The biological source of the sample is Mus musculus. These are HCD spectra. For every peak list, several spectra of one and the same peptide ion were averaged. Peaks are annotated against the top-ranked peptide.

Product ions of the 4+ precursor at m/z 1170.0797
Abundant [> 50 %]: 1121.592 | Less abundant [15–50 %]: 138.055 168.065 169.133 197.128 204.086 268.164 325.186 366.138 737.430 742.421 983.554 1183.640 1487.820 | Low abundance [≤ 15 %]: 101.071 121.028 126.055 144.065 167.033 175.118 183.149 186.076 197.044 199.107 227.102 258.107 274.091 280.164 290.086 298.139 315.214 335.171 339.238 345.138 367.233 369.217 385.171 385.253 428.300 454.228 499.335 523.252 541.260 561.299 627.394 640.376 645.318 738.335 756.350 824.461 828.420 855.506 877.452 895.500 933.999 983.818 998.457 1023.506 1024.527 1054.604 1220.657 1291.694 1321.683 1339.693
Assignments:
| m/z | ion |
|---|---|
| 175.118 | y1+ |
| 385.253 | y3+ |
| 640.376 | y6+ |
| 737.430 | y7+ |
| 369.217 | y7++ |
| 824.461 | y8+ |
| 895.500 | y9+ |
| 1024.527 | y10+ |
| 1121.592 | y11+ |
| 561.299 | y11++ |
| 1220.657 | y12+ |
| 1291.694 | y13+ |
| 1487.820 | y15+ |
| 315.214 | b2+ |
| 428.300 | b3+ |
| 499.335 | b4+ |
| 627.394 | b5+ |
| 742.421 | b6+ |
| 855.506 | b7+ |
| 983.554 | b8+ |
| 1054.604 | b9+ |
| 1183.640 | b10+ |
| 1339.693 | b12-H3PO4+ |
| 169.133 | int(PV-CO) |
| 197.128 | int(PV) |
| 199.107 | int(PE-CO) |
| 227.102 | int(PE) |
| 258.107 | int(QE) |
| 268.164 | int(APV) |
| 298.139 | int(PEA) |
| 325.186 | int(PVQ) |
| 345.138 | int(QES) |
| 367.233 | int(PVAV) |
| 385.171 | int(PEAS) |
| 454.228 | int(PVQE) |
| 541.260 | int(PVQES) |
| 101.071 | imm. Q |
Candidates:
1. [+144.1021]-GLLAQDLQAESS[+79.9663]PPAS[+79.9663]PLLNGAPVQESSQPVAVPEASPPASPLR - 0.65
2. [+144.1021]-GLLAQDLQAES[+79.9663]SPPAS[+79.9663]PLLNGAPVQESSQPVAVPEASPPASPLR - 0.15
3. something unlisted - 0.20
Positional isomers that this scan does not fully resolve.